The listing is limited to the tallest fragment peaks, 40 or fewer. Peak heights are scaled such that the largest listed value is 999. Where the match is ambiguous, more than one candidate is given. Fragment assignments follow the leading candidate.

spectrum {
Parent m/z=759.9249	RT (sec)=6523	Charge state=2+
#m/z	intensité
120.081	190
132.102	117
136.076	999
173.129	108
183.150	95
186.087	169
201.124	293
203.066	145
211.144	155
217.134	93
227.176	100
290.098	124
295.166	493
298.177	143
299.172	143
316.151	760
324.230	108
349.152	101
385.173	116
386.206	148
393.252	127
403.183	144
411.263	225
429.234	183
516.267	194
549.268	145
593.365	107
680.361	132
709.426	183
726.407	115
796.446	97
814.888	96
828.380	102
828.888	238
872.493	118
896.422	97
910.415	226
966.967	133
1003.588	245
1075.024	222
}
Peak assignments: 132.102: y1 +L, 295.166: y2 +Y, 680.361: y6, 1003.588: y9 +PLL, 203.066: b2 +SD, 316.151: b3 +L, 429.234: b4 +L, 516.267: b5 +S, 726.407: b7 +PL, 173.129: internal LS-CO, 183.150: internal PL-CO, 186.087: internal GQ, 201.124: internal LS, 211.144: internal PL, 227.176: internal LL, 298.177: internal LSP, 299.172: internal LGQ, 324.230: internal PLL, 349.152: internal GQY, 386.206: internal SLGQ, 411.263: internal LLSP, 136.076: immonium Y
Possible peptides:
1. SDLLSPLLSLGQYL, 0.99
Calculated mass: 1517.8341 Da
Error: +0.7 ppm
Share of listed intensity explained: 67%
Bonds covered: 8 of 13
Source protein: Nuclear pore complex protein Nup133 (NUP133, Q8WUM0)
Species: Homo sapiens
Observed mass: 1517.835 Da
Residues the ladder does not order: S1-D2, P6-L7, S9-Q12

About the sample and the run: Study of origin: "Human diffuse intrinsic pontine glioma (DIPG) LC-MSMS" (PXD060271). The sample was obtained from Homo sapiens. The proteins were cleaved with trypsin. Instrument: Q Exactive HF (fragmentation by HCD).